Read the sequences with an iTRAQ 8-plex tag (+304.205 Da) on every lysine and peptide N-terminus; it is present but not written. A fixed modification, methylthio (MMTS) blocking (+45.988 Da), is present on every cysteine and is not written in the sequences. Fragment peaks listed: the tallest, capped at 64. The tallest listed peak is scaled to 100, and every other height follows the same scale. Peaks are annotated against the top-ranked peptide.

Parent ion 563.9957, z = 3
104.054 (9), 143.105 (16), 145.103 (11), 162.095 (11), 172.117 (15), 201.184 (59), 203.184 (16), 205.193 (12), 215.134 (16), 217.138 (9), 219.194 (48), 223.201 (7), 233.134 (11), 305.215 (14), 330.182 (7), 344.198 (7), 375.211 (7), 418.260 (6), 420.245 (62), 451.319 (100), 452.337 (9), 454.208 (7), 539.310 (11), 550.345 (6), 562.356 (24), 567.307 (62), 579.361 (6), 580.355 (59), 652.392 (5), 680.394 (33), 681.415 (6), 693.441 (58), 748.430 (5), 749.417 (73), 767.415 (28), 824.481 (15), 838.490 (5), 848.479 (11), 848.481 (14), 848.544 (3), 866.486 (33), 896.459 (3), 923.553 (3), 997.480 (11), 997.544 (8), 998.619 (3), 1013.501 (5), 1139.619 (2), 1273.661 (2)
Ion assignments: 104.054 [immonium M], 305.215 [tag ion], 344.198 [internal-VML], 420.245 [b1], 451.319 [y1], 539.310 [a2], 562.356 [y2-H2O], 567.307 [b2], 580.355 [y2], 652.392 [a3], 680.394 [b3], 693.441 [y3], 749.417 [b4-H2O], 767.415 [b4], 824.481 [y4], 848.481 [b5-H2O], 866.486 [b5], 923.553 [y5], 997.544 [b6]
Proposed peptide: DFLSVMLEK [99%]
Elemental formula: C63[13C]14H128N16[15N]2O21S
Precursor error: +1.2 ppm
Explained intensity: 65%
Bond coverage: 8 of 8
Protein's organism: Homo sapiens
Observed mass: 1688.965 Da

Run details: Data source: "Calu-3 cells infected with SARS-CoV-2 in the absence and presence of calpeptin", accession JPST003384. The analysed material came from Homo sapiens. Conditions of this sample: strain: Calu-3; material: cells. Digest: trypsin. Measured on TripleTOF 5600.